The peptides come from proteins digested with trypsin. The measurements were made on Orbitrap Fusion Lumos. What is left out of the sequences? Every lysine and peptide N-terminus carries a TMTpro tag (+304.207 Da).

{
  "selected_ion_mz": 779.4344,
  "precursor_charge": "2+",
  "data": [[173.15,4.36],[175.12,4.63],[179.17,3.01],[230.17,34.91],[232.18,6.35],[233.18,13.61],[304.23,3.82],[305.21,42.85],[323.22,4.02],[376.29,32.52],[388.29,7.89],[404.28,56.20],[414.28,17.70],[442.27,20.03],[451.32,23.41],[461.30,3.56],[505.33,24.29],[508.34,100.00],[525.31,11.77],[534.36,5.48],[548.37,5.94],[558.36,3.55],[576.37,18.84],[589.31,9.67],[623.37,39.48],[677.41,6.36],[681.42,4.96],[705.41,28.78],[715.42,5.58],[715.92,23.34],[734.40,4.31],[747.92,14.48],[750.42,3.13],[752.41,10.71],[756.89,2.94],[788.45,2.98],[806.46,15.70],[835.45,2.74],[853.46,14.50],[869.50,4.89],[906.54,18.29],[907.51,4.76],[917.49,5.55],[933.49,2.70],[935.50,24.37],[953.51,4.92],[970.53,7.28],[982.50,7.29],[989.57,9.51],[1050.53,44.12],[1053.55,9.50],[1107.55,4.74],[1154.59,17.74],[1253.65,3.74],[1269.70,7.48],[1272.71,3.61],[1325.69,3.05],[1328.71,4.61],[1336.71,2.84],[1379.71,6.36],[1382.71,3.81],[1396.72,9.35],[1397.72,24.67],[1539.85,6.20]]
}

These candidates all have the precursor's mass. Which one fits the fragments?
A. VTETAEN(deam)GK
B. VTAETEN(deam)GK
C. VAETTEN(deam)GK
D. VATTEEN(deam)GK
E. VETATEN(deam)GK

Option B.

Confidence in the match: 99%
Assignments: 305.21 (whole tag) | 376.29 (a1) | 404.28 (b1) | 451.32 (y1) | 505.33 (b2) | 508.34 (y2) | 548.37 (a3) | 558.36 (b3-H2O) | 576.37 (b3) | 623.37 (y3) | 677.41 (a4) | 705.41 (b4) | 734.40 (y4-H2O) | 752.41 (y4) | 788.45 (b5-H2O) | 806.46 (b5) | 835.45 (y5-H2O) | 853.46 (y5) | 917.49 (b6-H2O) | 935.50 (b6) | 982.50 (y6) | 1050.53 (b7) | 1107.55 (b8) | 1154.59 (y8)